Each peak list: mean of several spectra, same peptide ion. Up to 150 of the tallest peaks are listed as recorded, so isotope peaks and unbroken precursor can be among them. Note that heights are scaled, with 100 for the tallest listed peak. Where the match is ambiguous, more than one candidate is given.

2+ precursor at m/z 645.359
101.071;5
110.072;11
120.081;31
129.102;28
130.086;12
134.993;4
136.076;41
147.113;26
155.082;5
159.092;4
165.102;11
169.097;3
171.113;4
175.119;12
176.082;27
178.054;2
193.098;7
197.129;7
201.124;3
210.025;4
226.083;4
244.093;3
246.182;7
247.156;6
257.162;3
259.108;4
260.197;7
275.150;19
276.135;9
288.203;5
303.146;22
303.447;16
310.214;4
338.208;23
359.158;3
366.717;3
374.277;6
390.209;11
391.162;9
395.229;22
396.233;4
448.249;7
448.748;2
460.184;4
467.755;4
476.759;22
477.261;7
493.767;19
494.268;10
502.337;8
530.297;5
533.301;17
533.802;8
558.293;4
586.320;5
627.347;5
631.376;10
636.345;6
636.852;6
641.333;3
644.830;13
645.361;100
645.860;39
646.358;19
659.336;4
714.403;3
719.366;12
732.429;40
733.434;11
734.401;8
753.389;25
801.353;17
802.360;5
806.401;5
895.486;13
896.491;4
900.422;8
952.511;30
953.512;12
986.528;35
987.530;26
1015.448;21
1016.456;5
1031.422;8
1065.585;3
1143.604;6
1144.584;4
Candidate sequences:
  Q[Gln->pyro-Glu]LLGYTEQKVK (99%)
Share of listed intensity explained: 54% | Residues whose order the peaks leave open: Q1-L2
Fragment assignments: 645.361 -> precursor++; 136.076 -> immonium Y; 732.429 -> y6; 645.860 -> precursor++ M+1; 952.511 -> y8; 129.102 -> y1-H2O; 147.113 -> y1; 338.208 -> b3; 395.229 -> b4; 476.759 -> y8++; 646.358 -> precursor++ M+2; 533.301 -> y9++; 895.486 -> y7; 953.512 -> y8 M+1; 130.086 -> y1-NH3; 733.434 -> y6 M+1; 631.376 -> y5; 502.337 -> y4; 533.802 -> y9++ M+1; 197.129 -> a2; 477.261 -> y8++ M+1; 448.249 -> y7++; 246.182 -> y2; 1143.604 -> b10; 374.277 -> y3; 101.071 -> immonium Q; 530.297 -> a5; 171.113 -> internal LG; 396.233 -> b4 M+1; 558.293 -> b5; 310.214 -> a3; 896.491 -> y7 M+1; 659.336 -> b6; 467.755 -> y8-H2O++; 1065.585 -> y9; 641.333 -> b6-H2O; 257.162 -> internal QK; 359.158 -> internal TEQ; 366.717 -> y6++; 448.748 -> y7++ M+1

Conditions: The sample originates from Escherichia coli. Fragmentation mode: HCD.